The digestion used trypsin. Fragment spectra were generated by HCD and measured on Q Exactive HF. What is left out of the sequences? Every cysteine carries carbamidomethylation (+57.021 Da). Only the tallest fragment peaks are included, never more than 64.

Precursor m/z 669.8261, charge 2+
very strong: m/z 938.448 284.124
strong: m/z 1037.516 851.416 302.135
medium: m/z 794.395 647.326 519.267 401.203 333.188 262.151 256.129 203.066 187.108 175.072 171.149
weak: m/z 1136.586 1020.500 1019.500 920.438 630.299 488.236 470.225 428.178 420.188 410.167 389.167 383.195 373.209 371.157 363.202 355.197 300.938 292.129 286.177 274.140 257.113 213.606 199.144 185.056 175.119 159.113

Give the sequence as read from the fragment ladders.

From precursor m/z 669.8261 and charge 2+, the neutral mass comes to 1337.638 Da.

With water plus a proton (19.018) as the starting point, the y ladder from the C-terminus reads:
y1 175.119: +156.101 = R
y2 262.151: +87.032 = S
y3 333.188: +71.037 = A
y4 519.267: +186.079 = W
y5 647.326: +128.059 = Q
y6 794.395: +147.069 = F
y7 851.416: +57.021 = G
y8 938.448: +87.032 = S
y9 1037.516: +99.068 = V
y10 1136.586: +99.070 = V
The gap from the last y ion to the whole peptide (MH+) is 202.06, which corresponds to a mass that would fit A + M, or D + S

Beginning at a proton (1.007), read the b ions from the N-terminus:
b2 203.066: +202.059 = a mass that would fit A + M, or D + S
b3 302.135: +99.069 = V
b4 401.203: +99.068 = V
b5 488.236: +87.033 = S

Combined: [gap 202.059]VVSGFQWASR. These steps give only the mass of each gap.

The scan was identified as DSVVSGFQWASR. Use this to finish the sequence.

Gap 202.059 -> DS (202.059)
The peptide's calculated mass is 1337.636 Da.

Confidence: 99%
Matched peaks:
- 159.113: int(SV-CO)
- 171.149: int(VV-CO)
- 175.072: a2+
- 175.119: y1+
- 185.056: b2-H2O+
- 187.108: int(SV)
- 199.144: int(VV)
- 203.066: b2+
- 262.151: y2+
- 274.140: a3+
- 284.124: b3-H2O+
- 286.177: int(SVV)
- 292.129: int(SGF)
- 302.135: b3+
- 333.188: y3+
- 373.209: a4+
- 383.195: b4-H2O+
- 401.203: b4+
- 420.188: int(SGFQ)
- 470.225: b5-H2O+
- 488.236: b5+
- 519.267: y4+
- 630.299: y5-NH3+
- 647.326: y5+
- 794.395: y6+
- 851.416: y7+
- 920.438: y8-H2O+
- 938.448: y8+
- 1019.500: y9-H2O+
- 1020.500: y9-H2O+ 13C
- 1037.516: y9+
- 1136.586: y10+